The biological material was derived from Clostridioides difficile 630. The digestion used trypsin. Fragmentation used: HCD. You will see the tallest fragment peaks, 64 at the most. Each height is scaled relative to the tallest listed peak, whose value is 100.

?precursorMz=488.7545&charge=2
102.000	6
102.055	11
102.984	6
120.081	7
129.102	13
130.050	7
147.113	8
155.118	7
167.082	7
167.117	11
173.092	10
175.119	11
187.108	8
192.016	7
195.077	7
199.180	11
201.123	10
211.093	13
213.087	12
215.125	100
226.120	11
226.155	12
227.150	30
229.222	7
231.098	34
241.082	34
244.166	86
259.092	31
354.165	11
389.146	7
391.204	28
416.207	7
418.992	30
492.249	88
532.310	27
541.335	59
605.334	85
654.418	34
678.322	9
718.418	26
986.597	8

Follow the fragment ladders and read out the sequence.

The neutral mass is 975.494 Da for the 2+ precursor at m/z 488.7545.

y series (read from the C-terminus; start 19.018, water plus a proton):
y1 147.113: +128.095 = K
y2 244.166: +97.053 = P
y3 391.204: +147.038 = M(+15.99)
y4 492.249: +101.045 = T
y5 605.334: +113.085 = L/I
y6 718.418: +113.084 = L/I
Beyond the last y ion, up to the whole peptide (MH+): 258.08 = a mass that would fit E + E

Putting the steps together: [258.08]LLTM(+15.99)PK. This is not a full sequence. Each L may be isoleucine.

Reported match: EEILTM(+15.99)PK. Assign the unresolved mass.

Gap 258.08 -> EE (258.085)
Calculated mass 975.495 Da; observed 975.494 Da.

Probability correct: 0.99
Interpreted peaks: [(102.055, "a1"), (129.102, "y1-H2O"), (147.113, "y1"), (226.155, "y2-H2O"), (231.098, "a2"), (241.082, "b2-H2O"), (244.166, "y2"), (259.092, "b2"), (354.165, "b3-H2O"), (391.204, "y3"), (492.249, "y4"), (541.335, "y5-CH4SO"), (605.334, "y5"), (654.418, "y6-CH4SO"), (718.418, "y6")]